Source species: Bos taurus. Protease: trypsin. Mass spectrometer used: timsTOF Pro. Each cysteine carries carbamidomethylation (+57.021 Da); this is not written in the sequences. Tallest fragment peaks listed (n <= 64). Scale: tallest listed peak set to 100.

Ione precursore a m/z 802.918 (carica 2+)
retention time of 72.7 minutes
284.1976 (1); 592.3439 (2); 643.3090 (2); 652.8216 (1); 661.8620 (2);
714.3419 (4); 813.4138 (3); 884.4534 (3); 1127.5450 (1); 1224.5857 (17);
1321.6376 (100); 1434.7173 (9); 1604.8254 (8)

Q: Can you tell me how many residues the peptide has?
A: The peptide has 16 residues.

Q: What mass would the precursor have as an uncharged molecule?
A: Neutral mass: 1603.821 Da; formula: (m/z − 1.00728) × 2.

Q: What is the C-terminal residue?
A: R = arginine.

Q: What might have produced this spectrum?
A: GILPPGGEAVATETHR, confident

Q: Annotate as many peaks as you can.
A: 643.3090 (y5), 714.3419 (y6), 813.4138 (y7), 884.4534 (y8), 1127.5450 (y11), 1224.5857 (y12), 1321.6376 (y13), 1434.7173 (y14), 284.1976 (b3), 592.3439 (b7), 652.8216 (y13-NH3++), 1604.8254 (precursor)